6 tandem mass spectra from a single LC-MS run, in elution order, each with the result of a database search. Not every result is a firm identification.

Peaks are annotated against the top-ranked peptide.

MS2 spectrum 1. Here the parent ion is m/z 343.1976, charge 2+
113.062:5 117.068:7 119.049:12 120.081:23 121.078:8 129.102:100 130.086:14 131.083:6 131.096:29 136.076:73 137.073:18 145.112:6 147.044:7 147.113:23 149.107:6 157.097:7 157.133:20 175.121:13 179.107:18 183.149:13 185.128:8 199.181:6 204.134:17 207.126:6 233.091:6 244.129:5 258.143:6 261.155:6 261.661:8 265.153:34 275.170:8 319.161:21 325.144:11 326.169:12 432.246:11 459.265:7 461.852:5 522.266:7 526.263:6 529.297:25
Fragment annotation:
y1 +K	147.113
y2 +G	204.134
y3 +D	319.161
y4 +I	432.246
y5 +P	529.297
y5^2	265.153
b2 +GV	157.097
y1-NH3	130.086
a2	129.102
internal PID	326.169
Suggested sequence: GVPIDGK [98%]
Mods: none | Explained intensity: 42%

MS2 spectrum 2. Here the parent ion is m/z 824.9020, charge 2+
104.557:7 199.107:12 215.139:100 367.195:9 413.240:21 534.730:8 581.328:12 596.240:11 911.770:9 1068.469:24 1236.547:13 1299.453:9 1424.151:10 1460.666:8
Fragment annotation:
y2 +PV	215.139
y4 +PT	413.240
y6 +PA	581.328
b11	1068.469
b13 +PA	1236.547
b6-H2O	596.240
internal TP	199.107
internal PAPT	367.195
Suggested sequence: NSSHSTPQSAAPAPTPV [60%]; something else [40%]

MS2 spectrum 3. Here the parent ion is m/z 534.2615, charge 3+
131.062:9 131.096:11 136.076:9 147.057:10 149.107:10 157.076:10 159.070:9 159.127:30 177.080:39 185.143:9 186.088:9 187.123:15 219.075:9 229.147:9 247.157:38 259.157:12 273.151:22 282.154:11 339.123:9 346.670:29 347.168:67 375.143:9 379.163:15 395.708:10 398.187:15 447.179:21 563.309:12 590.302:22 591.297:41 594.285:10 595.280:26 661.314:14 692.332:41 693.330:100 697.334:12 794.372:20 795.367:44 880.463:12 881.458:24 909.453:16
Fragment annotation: none made
Suggested sequence: no reliable match

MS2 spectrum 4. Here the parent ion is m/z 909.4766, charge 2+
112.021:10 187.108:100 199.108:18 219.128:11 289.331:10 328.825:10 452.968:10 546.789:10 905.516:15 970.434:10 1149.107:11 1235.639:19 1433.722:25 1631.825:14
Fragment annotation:
y2 +PA	187.108
b9	905.516
b13	1235.639
b15 +PT	1433.722
b17 +PT	1631.825
internal PT	199.108
Suggested sequence: ALRPLPAAN[Deamidated]GSADPTPTPA [55%]; something else [45%]

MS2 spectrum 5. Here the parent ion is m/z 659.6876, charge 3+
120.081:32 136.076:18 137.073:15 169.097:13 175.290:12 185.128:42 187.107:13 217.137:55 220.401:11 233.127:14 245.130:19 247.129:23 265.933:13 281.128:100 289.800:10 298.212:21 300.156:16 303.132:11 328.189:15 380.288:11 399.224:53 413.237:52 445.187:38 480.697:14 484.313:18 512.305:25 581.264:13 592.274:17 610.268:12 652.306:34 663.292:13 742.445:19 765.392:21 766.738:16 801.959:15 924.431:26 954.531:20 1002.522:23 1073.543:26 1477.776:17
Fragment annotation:
y7	742.445
y9 +PD	954.531
b5	581.264
b6 +A	652.306
b7 +I	765.392
Suggested sequence: HITDNAIVSAPDPNVTIAK selected as M+1 [70%]; something else [30%]

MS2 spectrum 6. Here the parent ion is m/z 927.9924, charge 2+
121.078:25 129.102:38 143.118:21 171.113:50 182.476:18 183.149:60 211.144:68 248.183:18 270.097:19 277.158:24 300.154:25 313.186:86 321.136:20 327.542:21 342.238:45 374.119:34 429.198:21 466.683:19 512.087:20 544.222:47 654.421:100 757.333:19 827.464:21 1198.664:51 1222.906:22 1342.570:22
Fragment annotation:
y3 +PLL	342.238
y6 +PSK	654.421
y12	1198.664
b2 +AV	171.113
b3 +E	300.154
b4 +E	429.198
b5 +D	544.222
a2	143.118
internal PSK	313.186
internal EED	374.119
Suggested sequence: AVEEDISATLGDPSKPLL [90%]
Mods: none | Explained intensity: 53%

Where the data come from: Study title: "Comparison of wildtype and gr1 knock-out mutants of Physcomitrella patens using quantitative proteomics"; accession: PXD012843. The sample was prepared from Physcomitrium patens. Sample conditions: material: protonema; treatment: low light; mixed genotypes: wild type background (plastid roGFP2 sensor line) and gr1 knockout. Enzyme: trypsin. How were the spectra acquired? On Q Exactive, using HCD.